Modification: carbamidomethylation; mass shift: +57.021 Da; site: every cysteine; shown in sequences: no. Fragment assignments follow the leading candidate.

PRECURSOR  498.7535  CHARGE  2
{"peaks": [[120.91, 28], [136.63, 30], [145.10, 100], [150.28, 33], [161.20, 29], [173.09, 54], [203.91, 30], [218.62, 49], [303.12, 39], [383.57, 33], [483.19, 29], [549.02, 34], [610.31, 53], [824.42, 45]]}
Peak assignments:
  145.10 a2
  173.09 b2
  610.31 y6
  824.42 y8
Top candidate: TADVGTFGTK
Match confidence: 60%
Competing matches: none
Neutral mass: 995.492 Da

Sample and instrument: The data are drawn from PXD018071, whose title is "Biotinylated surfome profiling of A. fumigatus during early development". The analysed material came from Aspergillus fumigatus CEA10. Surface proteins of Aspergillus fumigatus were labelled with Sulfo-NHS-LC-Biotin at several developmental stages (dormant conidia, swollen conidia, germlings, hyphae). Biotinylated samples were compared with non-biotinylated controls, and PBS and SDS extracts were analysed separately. Experimental condition: strain: CEA10; extract: SDS buffer extract. Proteolysis: trypsin. Instrument for these spectra: Q Exactive HF.